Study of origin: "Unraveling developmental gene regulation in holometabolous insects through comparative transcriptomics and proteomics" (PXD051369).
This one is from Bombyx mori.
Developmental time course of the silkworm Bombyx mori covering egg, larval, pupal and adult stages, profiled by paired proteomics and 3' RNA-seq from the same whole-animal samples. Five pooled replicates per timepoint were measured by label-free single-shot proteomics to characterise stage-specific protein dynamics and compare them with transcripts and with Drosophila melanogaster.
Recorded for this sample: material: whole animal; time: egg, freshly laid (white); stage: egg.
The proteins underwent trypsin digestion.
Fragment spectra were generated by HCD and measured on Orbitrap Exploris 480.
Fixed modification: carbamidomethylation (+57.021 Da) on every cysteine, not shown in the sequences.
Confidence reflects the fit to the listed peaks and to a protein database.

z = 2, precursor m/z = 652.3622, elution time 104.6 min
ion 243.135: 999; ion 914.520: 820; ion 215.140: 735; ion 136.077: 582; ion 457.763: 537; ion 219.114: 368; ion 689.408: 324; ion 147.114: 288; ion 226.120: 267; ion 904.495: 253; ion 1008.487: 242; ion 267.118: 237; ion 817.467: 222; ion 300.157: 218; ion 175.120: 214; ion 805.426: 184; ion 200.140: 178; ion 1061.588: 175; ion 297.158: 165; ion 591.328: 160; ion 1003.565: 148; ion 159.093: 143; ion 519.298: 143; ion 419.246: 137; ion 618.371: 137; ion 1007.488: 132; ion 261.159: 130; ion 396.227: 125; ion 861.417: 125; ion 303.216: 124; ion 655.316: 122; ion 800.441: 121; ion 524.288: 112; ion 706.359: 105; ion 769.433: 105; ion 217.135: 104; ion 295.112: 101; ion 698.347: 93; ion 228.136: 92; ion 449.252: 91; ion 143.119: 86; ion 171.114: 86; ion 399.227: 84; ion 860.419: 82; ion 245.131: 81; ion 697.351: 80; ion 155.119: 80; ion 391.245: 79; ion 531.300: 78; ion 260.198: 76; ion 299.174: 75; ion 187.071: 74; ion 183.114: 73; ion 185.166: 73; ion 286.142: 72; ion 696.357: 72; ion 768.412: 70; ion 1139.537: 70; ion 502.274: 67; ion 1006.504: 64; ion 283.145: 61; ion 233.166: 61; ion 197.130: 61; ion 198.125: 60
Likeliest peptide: LEFPQAVQMLK, secure, 99%
Modifications: none; Chemical formula: C60H98N14O16S; Theoretical neutral mass: 1302.7006 Da; Cleavages seen: 9 of 10; Observed mass: 1302.710 Da
Fragment annotation: [(143.119, "internal-AV-CO"), (147.114, "y1"), (171.114, "internal-AV"), (198.125, "internal-PQ-CO"), (200.140, "internal-VQ-CO"), (215.140, "a2"), (217.135, "internal-FP-CO"), (226.120, "internal-PQ"), (228.136, "internal-VQ"), (243.135, "b2"), (245.131, "internal-FP"), (260.198, "y2"), (297.158, "internal-PQA"), (299.174, "internal-QAV"), (391.245, "y3"), (396.227, "internal-PQAV"), (449.252, "y8-NH3++"), (457.763, "y8++"), (502.274, "y4-NH3"), (519.298, "y4"), (524.288, "internal-PQAVQ"), (531.300, "y9++"), (618.371, "y5"), (689.408, "y6"), (800.441, "y7-NH3"), (817.467, "y7"), (914.520, "y8"), (1061.588, "y9")]